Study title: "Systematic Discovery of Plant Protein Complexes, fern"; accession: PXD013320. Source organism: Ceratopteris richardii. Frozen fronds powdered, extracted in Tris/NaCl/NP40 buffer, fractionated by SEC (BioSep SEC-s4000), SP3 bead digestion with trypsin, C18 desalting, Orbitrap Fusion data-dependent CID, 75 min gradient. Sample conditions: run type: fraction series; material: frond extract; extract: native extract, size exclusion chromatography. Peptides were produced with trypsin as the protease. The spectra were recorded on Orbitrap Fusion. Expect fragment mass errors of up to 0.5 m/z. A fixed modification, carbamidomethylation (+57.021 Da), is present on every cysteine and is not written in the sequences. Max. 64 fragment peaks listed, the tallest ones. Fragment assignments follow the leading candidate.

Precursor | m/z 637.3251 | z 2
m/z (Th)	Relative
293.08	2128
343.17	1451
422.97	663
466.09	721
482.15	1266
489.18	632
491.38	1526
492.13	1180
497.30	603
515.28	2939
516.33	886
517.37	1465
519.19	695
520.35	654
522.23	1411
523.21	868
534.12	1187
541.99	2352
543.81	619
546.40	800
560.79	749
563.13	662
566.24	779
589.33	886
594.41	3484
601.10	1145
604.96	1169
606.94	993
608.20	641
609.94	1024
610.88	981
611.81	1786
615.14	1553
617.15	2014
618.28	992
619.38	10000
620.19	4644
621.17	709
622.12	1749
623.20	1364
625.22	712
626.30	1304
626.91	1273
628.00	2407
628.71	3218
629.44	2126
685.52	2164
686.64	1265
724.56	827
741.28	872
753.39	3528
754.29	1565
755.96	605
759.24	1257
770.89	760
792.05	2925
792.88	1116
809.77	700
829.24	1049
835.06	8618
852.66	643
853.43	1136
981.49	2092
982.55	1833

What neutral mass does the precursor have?
A neutral mass of 1272.636 Da follows from (m/z − 1.00728) × 2.

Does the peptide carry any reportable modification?
Nope.

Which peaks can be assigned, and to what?
mz,ion
293.08,b2
343.17,y3-H2O
491.38,y9++
497.30,y5-H2O
515.28,y5
516.33,y5 13C
628.71,p-H2O++
741.28,b6-H2O
753.39,y7
754.29,y7 13C
759.24,b6
981.49,y9

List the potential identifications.
YEEVTHPGTLK
Match confidence: near certain, 99%

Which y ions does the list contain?
y5, y7 and y9.

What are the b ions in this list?
b2 and b6.

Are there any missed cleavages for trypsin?
It has none.

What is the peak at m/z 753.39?
m/z 753.39 represents y7, namely the last 7 residues (THPGTLK), charge 1+.